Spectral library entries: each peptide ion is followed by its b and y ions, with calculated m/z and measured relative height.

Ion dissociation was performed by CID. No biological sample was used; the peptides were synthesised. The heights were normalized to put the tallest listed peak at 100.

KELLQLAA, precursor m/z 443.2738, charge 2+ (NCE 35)
398.750,100 <b7++>
725.456,39 <b6>
363.231,27 <b6++>
612.372,26 <b5>
796.493,19 <b7>
484.313,14 <b4>
274.176,10 <y3>
402.235,10 <y4>
161.092,7 <y2>
371.229,6 <b3>
515.319,4 <y5>
628.403,2 <y6>
306.689,1 <b5++>

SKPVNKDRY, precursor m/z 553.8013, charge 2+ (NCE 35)
446.238,100 <y7++>
891.468,56 <y7>
463.264,18 <b8++>
216.134,9 <b2>
695.347,9 <y5>
338.182,8 <y2>
510.285,8 <y8++>
453.209,7 <y3>
526.298,4 <b5>
794.416,4 <y6>
769.420,3 <b7>
182.081,2 <y1>
581.304,2 <y4>
925.521,2 <b8>
348.177,1 <y5++>
412.255,1 <b4>
654.393,1 <b6>

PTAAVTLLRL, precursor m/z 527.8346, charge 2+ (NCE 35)
462.287,100 <b9++>
615.419,83 <y5>
856.561,54 <y8>
714.487,46 <y6>
440.250,31 <b5>
341.182,26 <b4>
514.371,26 <y4>
785.524,26 <y7>
401.287,18 <y3>
199.108,12 <b2>
270.145,11 <b3>
288.203,11 <y2>
957.609,11 <y9>
428.784,8 <y8++>
654.382,8 <b7>
541.298,6 <b6>
767.466,6 <b8>
479.308,3 <y9++>
923.567,3 <b9>
393.266,2 <y7++>

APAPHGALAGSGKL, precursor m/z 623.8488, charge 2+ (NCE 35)
504.285,100 <y11++>
558.301,76 <b13++>
539.804,66 <y12++>
715.389,66 <b8>
455.759,60 <y10++>
1007.563,53 <y11>
588.330,51 <y13++>
602.305,40 <b7>
987.501,40 <b12>
786.426,39 <b9>
773.452,36 <y9>
461.272,31 <y5>
930.479,26 <b11>
531.267,25 <b6>
532.309,25 <y6>
474.246,23 <b5>
1078.600,20 <y12>
716.430,16 <y8>
843.447,16 <b10>
240.134,10 <b3>
910.510,10 <y10>
494.254,9 <b12++>
645.393,9 <y7>
317.218,7 <y3>
404.250,6 <y4>
260.197,5 <y2>
387.229,5 <y9++>
1115.596,4 <b13>
301.656,3 <b7++>
393.716,3 <b9++>
422.227,3 <b10++>
465.743,3 <b11++>
337.187,2 <b4>
323.200,1 <y7++>

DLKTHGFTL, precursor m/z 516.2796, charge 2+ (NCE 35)
458.766,100 <y8++>
450.732,92 <b8++>
402.224,17 <y7++>
437.239,17 <y4>
799.410,17 <b7>
803.441,17 <y7>
900.457,17 <b8>
233.150,8 <y2>
357.213,8 <b3>
595.320,8 <b5>

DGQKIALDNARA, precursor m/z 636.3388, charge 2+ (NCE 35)
730.384,100 <y7>
578.825,66 <y11++>
843.468,66 <y8>
542.293,37 <b5>
431.236,27 <y4>
659.347,27 <y6>
486.285,22 <y9++>
546.263,21 <y5>
613.330,18 <b6>
841.441,12 <b8>
591.815,10 <b11++>
971.563,10 <y9>
726.414,9 <b7>
429.209,8 <b4>
301.114,7 <b3>
550.315,4 <y10++>
478.246,2 <b9++>
513.764,2 <b10++>
246.156,1 <y2>
317.193,1 <y3>
955.484,1 <b9>
1026.521,1 <b10>